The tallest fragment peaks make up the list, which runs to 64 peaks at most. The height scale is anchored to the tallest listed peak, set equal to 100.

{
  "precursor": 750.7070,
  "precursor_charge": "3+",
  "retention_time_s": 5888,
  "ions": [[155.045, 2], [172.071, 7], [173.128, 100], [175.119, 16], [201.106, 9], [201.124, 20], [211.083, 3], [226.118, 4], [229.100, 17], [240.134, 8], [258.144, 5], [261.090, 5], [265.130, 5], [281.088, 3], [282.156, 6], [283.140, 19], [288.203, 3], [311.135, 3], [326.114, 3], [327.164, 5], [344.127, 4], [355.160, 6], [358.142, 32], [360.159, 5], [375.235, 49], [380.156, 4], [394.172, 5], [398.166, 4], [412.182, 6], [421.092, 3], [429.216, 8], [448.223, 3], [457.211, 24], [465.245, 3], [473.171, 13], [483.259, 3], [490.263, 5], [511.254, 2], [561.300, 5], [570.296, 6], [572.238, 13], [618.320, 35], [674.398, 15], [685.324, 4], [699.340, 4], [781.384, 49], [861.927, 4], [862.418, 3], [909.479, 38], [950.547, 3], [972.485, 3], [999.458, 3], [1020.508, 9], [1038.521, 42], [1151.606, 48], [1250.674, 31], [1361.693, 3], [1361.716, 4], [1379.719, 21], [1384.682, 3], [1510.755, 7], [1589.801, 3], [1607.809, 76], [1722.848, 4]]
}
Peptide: SLGNGVDPMEVIEKYGADSLR, almost certain
Molecular formula: C96H156N26O34S
Monoisotopic mass: 2249.0998 Da
Precursor error: -0.3 ppm
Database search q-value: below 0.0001
Source protein: Valine--tRNA ligase (valS, A0A0B6APW8)
Residues: 529-549
Protein's organism: Priestia megaterium
Measured neutral mass: 2249.099 Da
Annotation:
mz,ion
173.128,a2
1607.809,y14
375.235,y3
781.384,y7
1151.606,y10
1038.521,y9
909.479,y8
618.320,y6
358.142,internal PME
1250.674,y11
457.211,internal PMEV
1379.719,y12
201.124,b2
229.100,internal PM
175.119,y1
473.171,internal DPME
1020.508,y9-H2O
201.106,internal PM-CO
240.134,b3-H2O
172.071,internal GN
1510.755,y13
355.160,b4-NH3
412.182,b5-NH3
570.296,internal PMEVI
261.090,internal ME
258.144,b3
360.159,internal MEV
490.263,y4
561.300,y5
344.127,internal DPM
699.340,internal PMEVIE
1722.848,y15
1361.716,y12-H2O
861.927,y15²⁺
288.203,y2
1589.801,y14-H2O
511.254,b6-NH3

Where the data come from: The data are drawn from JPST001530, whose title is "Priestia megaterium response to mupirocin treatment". Biological source: Priestia megaterium NBRC 15308 = ATCC 14581. Sample conditions: strain: NBRC 15308 (ATCC 14581). Digestion was done with trypsin. Acquisition instrument: Q Exactive.